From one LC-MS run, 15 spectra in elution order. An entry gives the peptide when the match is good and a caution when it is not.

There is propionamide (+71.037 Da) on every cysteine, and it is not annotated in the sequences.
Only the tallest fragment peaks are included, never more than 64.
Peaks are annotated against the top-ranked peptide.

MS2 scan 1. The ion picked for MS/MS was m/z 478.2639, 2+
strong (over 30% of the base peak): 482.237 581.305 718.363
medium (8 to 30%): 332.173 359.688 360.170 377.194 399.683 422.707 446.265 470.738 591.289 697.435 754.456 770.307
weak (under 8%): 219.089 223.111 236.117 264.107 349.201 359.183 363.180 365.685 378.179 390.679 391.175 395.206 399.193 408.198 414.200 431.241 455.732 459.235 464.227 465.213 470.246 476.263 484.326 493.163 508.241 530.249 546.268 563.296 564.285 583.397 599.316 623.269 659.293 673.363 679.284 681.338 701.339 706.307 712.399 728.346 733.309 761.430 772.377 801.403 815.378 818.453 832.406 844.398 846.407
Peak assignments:
- y6, 761.430
- y7 +G, 818.453
- b4, 408.198
- y4-CH4SO, 484.326
- y6-CH4SO, 697.435
- y7-CH4SO, 754.456
- b4-NH3, 391.175
- prec-CH4SO++, 446.265
ID: HGNVM[Oxidation]LLR
ID confidence: tentative

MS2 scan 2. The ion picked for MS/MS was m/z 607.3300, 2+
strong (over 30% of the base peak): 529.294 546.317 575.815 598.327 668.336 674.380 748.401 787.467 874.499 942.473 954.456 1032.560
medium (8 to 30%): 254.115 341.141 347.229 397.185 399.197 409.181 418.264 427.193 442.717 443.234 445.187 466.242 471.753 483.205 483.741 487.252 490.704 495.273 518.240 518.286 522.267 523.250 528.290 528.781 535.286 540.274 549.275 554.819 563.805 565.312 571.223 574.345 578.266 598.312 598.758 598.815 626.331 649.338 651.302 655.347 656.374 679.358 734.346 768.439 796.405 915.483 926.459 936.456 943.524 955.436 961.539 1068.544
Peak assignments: none made
ID: no peptide assigned

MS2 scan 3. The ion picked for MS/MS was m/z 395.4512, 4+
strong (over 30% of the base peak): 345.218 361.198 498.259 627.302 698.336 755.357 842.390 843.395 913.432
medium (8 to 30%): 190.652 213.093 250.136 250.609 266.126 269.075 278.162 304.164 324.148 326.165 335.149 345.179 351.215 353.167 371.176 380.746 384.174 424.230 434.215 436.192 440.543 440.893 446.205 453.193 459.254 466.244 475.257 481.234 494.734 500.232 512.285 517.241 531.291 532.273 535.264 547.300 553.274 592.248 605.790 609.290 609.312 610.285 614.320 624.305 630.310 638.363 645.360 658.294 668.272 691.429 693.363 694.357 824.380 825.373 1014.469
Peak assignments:
- y2 +WR, 361.198
- y3 +H, 498.259
- y4 +E, 627.302
- y5 +A, 698.336
- y6 +G, 755.357
- y7 +S, 842.390
- y8 +A, 913.432
- y9 +T, 1014.469
- b5, 466.244
- y3-NH3, 481.234
- y4-H2O, 609.290
- y4-NH3, 610.285
- y7-H2O, 824.380
- y7-NH3, 825.373
- b6-H2O, 547.300
- int GAH, 266.126
- int HW, 324.148
- y7 M+1, 843.395
ID: LGAHSVTASGAEHWR
ID confidence: firm
Theoretical neutral mass: 1577.7699 Da
Error: +3.7 ppm
Matched intensity: 50%
From protein: Synaptotagmin-11 (SYT11, Q9BT88)
Organism: Homo sapiens

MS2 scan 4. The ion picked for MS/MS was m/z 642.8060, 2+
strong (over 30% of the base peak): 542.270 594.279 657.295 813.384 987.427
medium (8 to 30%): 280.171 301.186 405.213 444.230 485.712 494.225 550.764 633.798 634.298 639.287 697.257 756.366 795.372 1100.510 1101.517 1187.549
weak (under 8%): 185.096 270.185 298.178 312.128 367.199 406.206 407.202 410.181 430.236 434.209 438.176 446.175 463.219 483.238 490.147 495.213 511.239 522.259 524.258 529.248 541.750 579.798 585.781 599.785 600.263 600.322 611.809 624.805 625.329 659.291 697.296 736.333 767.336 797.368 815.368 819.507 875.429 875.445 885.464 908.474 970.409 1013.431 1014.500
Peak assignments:
- y3 +TER, 405.213
- y4 +H, 542.270
- y5 +D, 657.295
- y6 +V, 756.366
- y7 +G, 813.384
- y7++, 407.202
- y8 +C, 987.427
- y8++, 494.225
- y9 +L, 1100.510
- y9++, 550.764
- y10 +S, 1187.549
- y10++, 594.279
- b2 +PS, 185.096
- b3 +L, 298.178
- b5 +CG, 529.248
- y4-H2O, 524.258
- y5-H2O, 639.287
- y7-H2O, 795.372
- y8-NH3, 970.409
- y8-NH3++, 485.712
- y9-H2O++, 541.750
- b3-H2O, 280.171
- b5-H2O, 511.239
- a3, 270.185
- prec-H2O++, 633.798
- prec-NH3++, 634.298
- int LCGV, 444.230
- int CGVD, 446.175
- y9 M+1, 1101.517
ID: PSLCGVDHTER
ID confidence: firm
Theoretical neutral mass: 1283.5928 Da
Error: +3.6 ppm
Matched intensity: 76%
From protein: Protein kinase C gamma type (PRKCG, P05129)
Organism: Homo sapiens

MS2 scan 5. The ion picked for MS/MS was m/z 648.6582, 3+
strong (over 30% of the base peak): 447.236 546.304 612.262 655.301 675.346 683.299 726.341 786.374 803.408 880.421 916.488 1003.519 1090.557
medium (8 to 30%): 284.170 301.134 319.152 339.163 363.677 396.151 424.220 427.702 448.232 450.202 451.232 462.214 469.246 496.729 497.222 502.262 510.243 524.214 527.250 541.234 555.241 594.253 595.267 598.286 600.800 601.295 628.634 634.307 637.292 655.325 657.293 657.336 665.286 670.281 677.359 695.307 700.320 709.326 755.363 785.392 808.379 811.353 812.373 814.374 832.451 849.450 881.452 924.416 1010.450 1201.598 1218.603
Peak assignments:
- y2 +HK, 284.170
- y3 +Y, 447.236
- y4 +V, 546.304
- y5 +E, 675.346
- y6 +Q, 803.408
- y7 +L, 916.488
- y8 +S, 1003.519
- y8++, 502.262
- y9 +S, 1090.557
- y10 +Q, 1218.603
- y15++, 808.379
- y17++ +GS, 880.421
- b6, 469.246
- b7 +E, 598.286
- b8 +G, 655.301
- b9 +A, 726.341
- y5-H2O, 657.336
- y6-H2O, 785.392
- y6-NH3, 786.374
- y10-NH3, 1201.598
- y10-H2O++, 600.800
- y10-NH3++, 601.295
- b6-H2O, 451.232
- b8-H2O, 637.292
- b11-NH3, 924.416
- b12-H2O, 1010.450
ID: AIGSAS[Dehydrated]EGAQSSLQEVYHK
ID confidence: tentative
Close rivals: AIGS[Dehydrated]ASEGAQSSLQEVYHK - speculative; AIGSASE[Dehydrated]GAQSSLQEVYHK - speculative
These differ only in where the modification sits.
From protein: Proteasome subunit alpha type-5 (PSMA5, P28066)
Organism: Homo sapiens

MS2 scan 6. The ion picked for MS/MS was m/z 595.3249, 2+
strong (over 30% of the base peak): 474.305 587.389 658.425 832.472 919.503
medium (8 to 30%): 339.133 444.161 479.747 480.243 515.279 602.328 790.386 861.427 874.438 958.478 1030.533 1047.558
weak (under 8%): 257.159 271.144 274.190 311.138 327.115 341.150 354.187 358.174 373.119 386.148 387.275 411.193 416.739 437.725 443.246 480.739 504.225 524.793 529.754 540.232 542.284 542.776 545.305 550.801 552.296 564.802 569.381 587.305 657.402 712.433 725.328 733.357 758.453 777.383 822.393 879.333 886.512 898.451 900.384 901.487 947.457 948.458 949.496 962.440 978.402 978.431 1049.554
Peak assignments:
- y2 +VR, 274.190
- y3 +L, 387.275
- y4 +S, 474.305
- y5 +L, 587.389
- y6 +A, 658.425
- y7 +C, 832.472
- y7++, 416.739
- y8 +S, 919.503
- y9 +Q, 1047.558
- b3 +AAQ, 271.144
- b4 +S, 358.174
- y2-NH3, 257.159
- y5-H2O, 569.381
- y8-H2O, 901.487
- y9-NH3, 1030.533
- y9-H2O++, 515.279
- y10-H2O++, 550.801
- b4-NH3, 341.150
- b9-H2O, 898.451
ID: AAQSCALSLVR
ID confidence: firm
Theoretical neutral mass: 1188.6285 Da
Error: +5.7 ppm
Matched intensity: 60%
From protein: ATP-dependent RNA helicase A (DHX9, Q08211)
Organism: Homo sapiens

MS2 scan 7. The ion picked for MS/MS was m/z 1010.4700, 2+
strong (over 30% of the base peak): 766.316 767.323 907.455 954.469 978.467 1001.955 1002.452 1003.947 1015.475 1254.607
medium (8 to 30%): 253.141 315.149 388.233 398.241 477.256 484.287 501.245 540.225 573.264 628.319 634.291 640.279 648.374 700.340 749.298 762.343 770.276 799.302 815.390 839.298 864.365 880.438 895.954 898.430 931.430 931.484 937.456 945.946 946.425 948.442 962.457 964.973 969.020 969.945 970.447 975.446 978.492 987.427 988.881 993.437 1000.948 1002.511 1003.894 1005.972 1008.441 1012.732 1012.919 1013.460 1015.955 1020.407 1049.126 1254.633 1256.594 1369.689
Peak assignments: none made
ID: no confident match

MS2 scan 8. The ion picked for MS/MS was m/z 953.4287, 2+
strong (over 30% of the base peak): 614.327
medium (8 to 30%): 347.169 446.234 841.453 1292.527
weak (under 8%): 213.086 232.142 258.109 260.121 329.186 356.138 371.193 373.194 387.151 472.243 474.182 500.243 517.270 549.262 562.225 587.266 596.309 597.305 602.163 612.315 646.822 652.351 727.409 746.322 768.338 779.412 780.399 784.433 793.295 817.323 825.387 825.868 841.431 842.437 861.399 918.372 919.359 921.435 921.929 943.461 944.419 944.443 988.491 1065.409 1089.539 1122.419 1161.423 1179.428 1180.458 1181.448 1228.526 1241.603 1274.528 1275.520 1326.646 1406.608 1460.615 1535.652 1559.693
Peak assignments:
- y2 +GR, 232.142
- y3 +N[Deamidated], 347.169
- y4 +V, 446.234
- y5 +A, 517.270
- y6 +P, 614.327
- y7 +I, 727.409
- y8 +G, 784.433
- y9 +G, 841.453
- y10 +M[Oxidation], 988.491
- y11 +T, 1089.539
- y14 +SDD, 1406.608
- y15 +E, 1535.652
- y15++, 768.338
- b3 +GEA, 258.109
- b4 +I, 371.193
- b5 +E, 500.243
- b6 +S, 587.266
- b8 +DD, 817.323
- b9 +T, 918.372
- b10 +M[Oxidation], 1065.409
- b11 +G, 1122.419
- b12 +G, 1179.428
- b13 +I, 1292.527
- b15 +PA, 1460.615
- b16 +V, 1559.693
- y6-NH3, 597.305
- b12-H2O, 1161.423
- b13-H2O, 1274.528
- a5, 472.243
- prec-CH4SO++, 921.435
- prec-H2O++, 944.419
- prec-CH4SO++ M+1, 921.929
ID: GEAIESDDTM[Oxidation]GGIPAVN[Deamidated]GR
ID confidence: good
Theoretical neutral mass: 1904.8422 Da
Error: +0.3 ppm
Matched intensity: 78%
From protein: Phosphatidylinositol 4-phosphate 5-kinase type-1 gamma (PIP5K1C, O60331)
Organism: Homo sapiens

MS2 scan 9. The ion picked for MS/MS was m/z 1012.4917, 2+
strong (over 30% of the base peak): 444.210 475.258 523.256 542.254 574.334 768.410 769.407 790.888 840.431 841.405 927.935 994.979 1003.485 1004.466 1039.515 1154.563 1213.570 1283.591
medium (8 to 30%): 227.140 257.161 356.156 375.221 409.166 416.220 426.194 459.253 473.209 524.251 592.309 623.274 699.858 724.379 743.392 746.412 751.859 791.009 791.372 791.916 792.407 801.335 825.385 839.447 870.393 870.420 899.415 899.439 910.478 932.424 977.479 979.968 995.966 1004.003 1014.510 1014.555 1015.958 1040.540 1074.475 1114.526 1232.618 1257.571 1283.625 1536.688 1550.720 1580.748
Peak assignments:
- y4, 475.258
- y5 +V, 574.334
- y7 +GH, 768.410
- y8 +A, 839.447
- y9 +A, 910.478
- y10 +E, 1039.515
- y11 +D, 1154.563
- y12 +E, 1283.591
- y15 +PSL, 1580.748
- y15++, 790.888
- y16++ +T, 841.405
- b5, 444.210
- b9, 870.420
- b5-H2O, 426.194
- b6-H2O, 523.256
- prec-H2O++, 1003.485
ID: GIGDTPSLEDEAAGHVTQAR
ID confidence: firm
Theoretical neutral mass: 2022.9607 Da
Error: +4.0 ppm
Matched intensity: 36%

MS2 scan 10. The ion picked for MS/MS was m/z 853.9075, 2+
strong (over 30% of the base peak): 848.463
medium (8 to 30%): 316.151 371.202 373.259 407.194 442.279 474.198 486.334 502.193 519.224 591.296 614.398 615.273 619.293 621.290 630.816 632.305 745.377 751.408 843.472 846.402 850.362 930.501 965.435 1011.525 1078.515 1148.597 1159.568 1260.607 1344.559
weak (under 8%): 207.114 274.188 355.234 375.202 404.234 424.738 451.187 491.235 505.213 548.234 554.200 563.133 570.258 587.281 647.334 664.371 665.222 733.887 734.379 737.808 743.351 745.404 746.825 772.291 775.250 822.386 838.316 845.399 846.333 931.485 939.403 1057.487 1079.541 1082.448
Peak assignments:
- y2 +VR, 274.188
- y3 +V, 373.259
- y4 +L, 486.334
- y5 +Q, 614.398
- y7 +NN[Deamidated], 843.472
- y8 +S, 930.501
- y10 +DN, 1159.568
- y11 +T, 1260.607
- y11++, 630.816
- b3 +SLD, 316.151
- b5 +MT, 548.234
- b8-H2O, 846.333
- prec-NH3++, 845.399
ID: SLDMTDNSNN[Deamidated]QLVVR
ID confidence: fair
Close rivals: SLDMTDNSN[Deamidated]NQLVVR - speculative
These differ only in where the modification sits.
From protein: Rho guanine nucleotide exchange factor 7 (ARHGEF7, Q14155)
Organism: Homo sapiens

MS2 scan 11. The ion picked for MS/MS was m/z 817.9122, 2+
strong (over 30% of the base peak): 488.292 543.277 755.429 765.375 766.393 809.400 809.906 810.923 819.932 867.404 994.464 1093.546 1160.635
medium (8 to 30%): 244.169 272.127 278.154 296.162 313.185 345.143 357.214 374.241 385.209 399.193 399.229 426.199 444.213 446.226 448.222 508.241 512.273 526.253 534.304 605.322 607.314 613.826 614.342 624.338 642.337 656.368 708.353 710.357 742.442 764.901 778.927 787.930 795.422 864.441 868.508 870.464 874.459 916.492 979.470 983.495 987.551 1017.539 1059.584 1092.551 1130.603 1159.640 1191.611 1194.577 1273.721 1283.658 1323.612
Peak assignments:
- y4, 534.304
- y5 +C, 708.353
- y6 +G, 765.375
- y7 +V, 864.441
- y8 +D, 979.470
- y9 +L, 1092.551
- y10 +V, 1191.611
- y12++ +EV, 710.357
- b3 +SQE, 345.143
- b4 +V, 444.213
- b5 +V, 543.277
- b6 +L, 656.368
- b8 +DV, 870.464
- b4-H2O, 426.199
- b5-NH3, 526.253
- prec-NH3++, 809.400
- int DVG, 272.127
- int LDVG, 385.209
- prec-NH3++ M+1, 809.906
ID: SQEVVLDVGCPYVR
ID confidence: firm
Theoretical neutral mass: 1633.8134 Da
Error: -2.2 ppm
Matched intensity: 30%
From protein: Alpha-mannosidase 2C1 (MAN2C1, Q9NTJ4)
Organism: Homo sapiens

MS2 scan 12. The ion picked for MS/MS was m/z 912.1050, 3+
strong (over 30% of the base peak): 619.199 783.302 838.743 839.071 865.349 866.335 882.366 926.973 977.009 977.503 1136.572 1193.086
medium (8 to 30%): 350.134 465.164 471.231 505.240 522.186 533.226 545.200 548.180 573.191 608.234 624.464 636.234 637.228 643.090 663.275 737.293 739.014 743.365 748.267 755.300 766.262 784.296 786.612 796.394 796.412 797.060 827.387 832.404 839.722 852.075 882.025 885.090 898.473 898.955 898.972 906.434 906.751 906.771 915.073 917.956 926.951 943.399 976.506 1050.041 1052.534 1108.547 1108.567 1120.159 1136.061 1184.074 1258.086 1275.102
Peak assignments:
- y7, 943.399
- y16++, 926.973
- y17++ +V, 976.506
- y18++ +F, 1050.041
- y21++ +N[Deamidated]GN, 1193.086
- y22+++ +E, 838.743
- b3 +GYE, 350.134
- b4 +N[Deamidated], 465.164
- b5 +G, 522.186
- b6 +N, 636.234
- b7 +F, 783.302
- b8 +V, 882.366
- y21-H2O++, 1184.074
- b6-NH3, 619.199
- b8-NH3, 865.349
- a6, 608.234
- a7, 755.300
- prec-NH3+++, 906.434
- y22+++ M+1, 839.071
- prec-NH3+++ M+1, 906.771
- y17++ M+1, 977.009
- y17++ M+2, 977.503
ID: GYEN[Deamidated]GNFVGPTIISNVKPNM[Oxidation]TCYK
ID confidence: fair
Close rivals: GYEN[Deamidated]GNFVGPTIISNVKP[Oxidation]NMTCYK - speculative
These differ only in where the modification sits.
From protein: Methylmalonate-semialdehyde/malonate-semialdehyde dehydrogenase [acylating], mitochondrial (ALDH6A1, Q02252)
Organism: Homo sapiens

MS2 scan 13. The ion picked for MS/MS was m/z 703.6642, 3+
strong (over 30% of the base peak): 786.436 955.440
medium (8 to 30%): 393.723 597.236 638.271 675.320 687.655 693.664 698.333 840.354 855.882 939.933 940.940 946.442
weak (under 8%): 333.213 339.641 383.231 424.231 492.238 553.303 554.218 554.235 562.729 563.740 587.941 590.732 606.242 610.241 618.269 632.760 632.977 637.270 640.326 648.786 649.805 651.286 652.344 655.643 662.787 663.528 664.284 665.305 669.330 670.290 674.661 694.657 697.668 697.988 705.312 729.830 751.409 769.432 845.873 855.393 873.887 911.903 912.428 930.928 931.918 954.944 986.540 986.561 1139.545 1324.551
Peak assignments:
- y3 +VSK, 333.213
- y7, 786.436
- y7++, 393.723
- y9 +SL, 986.561
- y11++ +FD[Cation:Fe], 651.286
- y18++, 954.944
- y19+++ +L, 674.661
- b7, 652.344
- b8 +V, 751.409
- y16-H2O++, 845.873
- y18-NH3++, 946.442
- b4-H2O, 383.231
- prec-H2O+++, 697.668
- prec-NH3+++, 697.988
- int PDQLV, 553.303
ID: SLSLGGHVGFDSLPDQLVSK and an iron(III) ion in place of three protons (+52.911 Da), position not fixed by the fragments
ID confidence: tentative

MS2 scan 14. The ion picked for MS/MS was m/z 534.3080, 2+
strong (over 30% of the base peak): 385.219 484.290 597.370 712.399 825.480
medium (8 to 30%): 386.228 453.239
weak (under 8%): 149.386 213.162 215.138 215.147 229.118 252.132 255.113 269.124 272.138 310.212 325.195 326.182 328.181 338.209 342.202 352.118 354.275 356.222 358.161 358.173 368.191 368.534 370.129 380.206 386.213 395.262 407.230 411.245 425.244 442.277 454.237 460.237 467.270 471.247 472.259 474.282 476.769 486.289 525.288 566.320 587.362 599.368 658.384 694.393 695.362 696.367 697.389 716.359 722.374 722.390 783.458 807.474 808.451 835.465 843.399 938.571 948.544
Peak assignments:
- y2 +D[Dehydrated]R, 272.138
- y3 +L, 385.219
- y4 +V, 484.290
- y5 +L, 597.370
- y6 +D, 712.399
- y7 +I, 825.480
- y8 +I, 938.571
- b3 +EII, 356.222
- b4 +D, 471.247
- y2-NH3, 255.113
- y3-NH3, 368.191
- y4-NH3, 467.270
- y6-H2O, 694.393
- y6-NH3, 695.362
- y7-H2O, 807.474
- y7-NH3, 808.451
- b3-H2O, 338.209
- b4-H2O, 453.239
- b5-H2O, 566.320
- a2, 215.138
- int LV, 213.162
- int ID, 229.118
- int IID, 342.202
ID: EIIDLVLD[Dehydrated]R
ID confidence: good
Theoretical neutral mass: 1066.6023 Da
Error: -0.8 ppm
Matched intensity: 80%

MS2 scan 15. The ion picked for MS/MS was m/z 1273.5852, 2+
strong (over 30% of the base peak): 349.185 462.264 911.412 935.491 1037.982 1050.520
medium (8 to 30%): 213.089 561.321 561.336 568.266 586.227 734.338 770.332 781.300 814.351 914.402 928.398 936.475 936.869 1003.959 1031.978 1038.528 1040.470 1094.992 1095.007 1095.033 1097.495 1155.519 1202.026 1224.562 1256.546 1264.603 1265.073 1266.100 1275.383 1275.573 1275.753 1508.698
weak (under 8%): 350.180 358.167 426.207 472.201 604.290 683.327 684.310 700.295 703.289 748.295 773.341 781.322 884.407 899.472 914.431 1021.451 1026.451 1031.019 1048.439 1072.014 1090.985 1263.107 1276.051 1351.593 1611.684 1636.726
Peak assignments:
- y3 +SSR, 349.185
- y4 +L, 462.264
- y5 +V, 561.336
- y8 +PNY, 935.491
- y9 +D, 1050.520
- y19++, 1037.982
- y20++ +N, 1095.007
- b3 +[Formyl]-TDL, 358.167
- b4 +N, 472.201
- b8, 911.412
- b15, 1611.684
- b7-NH3, 781.300
- b9-H2O, 1021.451
- prec-H2O++, 1264.603
- prec-NH3++, 1265.073
- int PD, 213.089
ID: [Formyl]-TDLNPDNLQGGDDLDPNYVLSSR
ID confidence: speculative

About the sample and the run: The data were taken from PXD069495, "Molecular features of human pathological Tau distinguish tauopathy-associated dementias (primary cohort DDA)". The sample derives from Homo sapiens. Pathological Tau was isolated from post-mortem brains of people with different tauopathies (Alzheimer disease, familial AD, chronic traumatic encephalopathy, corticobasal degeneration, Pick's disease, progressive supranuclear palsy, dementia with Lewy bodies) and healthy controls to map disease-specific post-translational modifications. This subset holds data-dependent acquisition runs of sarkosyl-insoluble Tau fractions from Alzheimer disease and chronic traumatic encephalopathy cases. Cortex homogenised, sarkosyl-insoluble fraction isolated by ultracentrifugation, FASP trypsin digestion with acrylamide alkylation, C18 desalting; nanoElute C18 90 min gradient on timsTOF Pro in DDA-PASEF mode. Proteins were cut into peptides with trypsin. Spectra were acquired on timsTOF Pro.